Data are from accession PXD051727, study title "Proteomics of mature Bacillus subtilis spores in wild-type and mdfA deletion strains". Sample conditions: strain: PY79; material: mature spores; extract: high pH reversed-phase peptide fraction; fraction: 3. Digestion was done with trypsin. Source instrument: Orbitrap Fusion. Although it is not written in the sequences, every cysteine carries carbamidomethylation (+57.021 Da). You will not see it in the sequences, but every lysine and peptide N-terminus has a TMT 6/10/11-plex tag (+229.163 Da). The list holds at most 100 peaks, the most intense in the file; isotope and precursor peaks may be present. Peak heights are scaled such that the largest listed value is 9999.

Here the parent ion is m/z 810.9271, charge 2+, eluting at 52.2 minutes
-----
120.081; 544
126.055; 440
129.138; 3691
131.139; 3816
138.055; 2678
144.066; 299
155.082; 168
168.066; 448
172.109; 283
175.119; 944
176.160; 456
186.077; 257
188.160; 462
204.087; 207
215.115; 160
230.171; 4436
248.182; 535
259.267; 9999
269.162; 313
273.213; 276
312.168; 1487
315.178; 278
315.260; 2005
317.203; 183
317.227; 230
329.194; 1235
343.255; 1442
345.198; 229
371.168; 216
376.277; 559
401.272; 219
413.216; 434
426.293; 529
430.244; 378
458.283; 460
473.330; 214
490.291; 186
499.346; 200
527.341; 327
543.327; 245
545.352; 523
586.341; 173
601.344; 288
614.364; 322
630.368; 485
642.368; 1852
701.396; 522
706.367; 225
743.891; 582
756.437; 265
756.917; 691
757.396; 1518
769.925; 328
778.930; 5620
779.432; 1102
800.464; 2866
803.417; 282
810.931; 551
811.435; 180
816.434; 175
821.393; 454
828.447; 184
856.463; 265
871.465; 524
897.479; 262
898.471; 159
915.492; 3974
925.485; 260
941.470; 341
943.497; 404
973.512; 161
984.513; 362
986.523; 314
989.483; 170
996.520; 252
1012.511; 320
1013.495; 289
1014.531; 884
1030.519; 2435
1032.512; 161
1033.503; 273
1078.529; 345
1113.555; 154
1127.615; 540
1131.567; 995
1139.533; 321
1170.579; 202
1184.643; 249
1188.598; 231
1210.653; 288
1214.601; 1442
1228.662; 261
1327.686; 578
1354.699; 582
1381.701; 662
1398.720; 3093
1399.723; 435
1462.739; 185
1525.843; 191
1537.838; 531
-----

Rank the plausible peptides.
{"LM(ox)TN(deam)DVSALTPGR": "secure, 99%"}

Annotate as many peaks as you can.
129.138 = reporter ion; 131.139 = reporter ion; 175.119 = y1; 215.115 = y2-NH3; 230.171 = tag ion; 312.168 = y3-NH3; 315.260 = a1; 329.194 = y3; 343.255 = b1; 413.216 = y4-NH3; 426.293 = b2-CH4SO; 430.244 = y4; 490.291 = b2; 527.341 = b3-CH4SO; 543.327 = y5; 614.364 = y6; 642.368 = b4-CH4SO; 701.396 = y7; 706.367 = b4; 757.396 = b5-CH4SO; 778.930 = precursor-CH4SO^2; 779.432 = precursor-CH4SO^2 isotope; 800.464 = y8; 810.931 = precursor^2; 811.435 = precursor^2 isotope; 821.393 = b5; 856.463 = b6-CH4SO; 897.479 = y9-H2O; 898.471 = y9-NH3; 915.492 = y9; 943.497 = b7-CH4SO; 989.483 = b7-H2O; 1012.511 = y10-H2O; 1013.495 = y10-NH3; 1014.531 = b8-CH4SO; 1030.519 = y10; 1078.529 = b8; 1113.555 = y11-H2O; 1127.615 = b9-CH4SO; 1131.567 = y11; 1214.601 = y12-CH4SO; 1228.662 = b10-CH4SO

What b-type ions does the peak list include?
b1, b2, b4, b5 and b8.

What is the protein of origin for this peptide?
Aminomethyltransferase (gcvT, P54378), residues 69 to 81.

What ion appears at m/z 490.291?
The signal at m/z 490.291 corresponds to b2, namely the first 2 residues (LM), charge 1+.